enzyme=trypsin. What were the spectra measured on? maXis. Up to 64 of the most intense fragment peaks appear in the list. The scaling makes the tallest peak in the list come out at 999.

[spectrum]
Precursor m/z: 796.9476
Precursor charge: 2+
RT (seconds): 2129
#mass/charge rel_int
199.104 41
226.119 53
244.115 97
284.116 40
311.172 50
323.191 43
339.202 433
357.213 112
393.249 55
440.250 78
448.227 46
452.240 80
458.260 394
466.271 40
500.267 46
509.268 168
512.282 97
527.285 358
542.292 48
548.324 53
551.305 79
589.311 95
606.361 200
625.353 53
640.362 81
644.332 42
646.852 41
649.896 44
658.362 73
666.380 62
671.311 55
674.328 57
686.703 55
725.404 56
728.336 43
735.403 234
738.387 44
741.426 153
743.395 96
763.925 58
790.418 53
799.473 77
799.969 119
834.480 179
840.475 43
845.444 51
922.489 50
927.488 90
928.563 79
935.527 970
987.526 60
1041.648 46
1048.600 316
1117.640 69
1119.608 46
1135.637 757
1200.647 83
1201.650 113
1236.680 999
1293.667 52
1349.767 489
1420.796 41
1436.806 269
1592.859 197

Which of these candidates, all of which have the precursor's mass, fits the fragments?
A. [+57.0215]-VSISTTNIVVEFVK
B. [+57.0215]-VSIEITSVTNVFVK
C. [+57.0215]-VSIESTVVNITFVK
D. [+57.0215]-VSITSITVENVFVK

Final answer: D, [+57.0215]-VSITSITVENVFVK. In terms of matched b and y ions, the counts are 7 for A, 8 for B, 7 for C and 14 for D.

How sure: high
Ion assignments: 1236.680 = y11 | 935.527 = y8 | 1135.637 = y10 | 1349.767 = y12 | 339.202 = b3-H2O | 458.260 = b4 | 527.285 = b5-H2O | 1048.600 = y9 | 1436.806 = y13 | 735.403 = y6 | 606.361 = y5 | 834.480 = y7 | 1201.650 = b11 isotope | 357.213 = b3 | 1200.647 = b11 | 640.362 = b6-H2O | 440.250 = b4-H2O | 666.380 = y12-H2O++ | 987.526 = b9 | 393.249 = y3 | 226.119 = b2-H2O | 840.475 = b8-H2O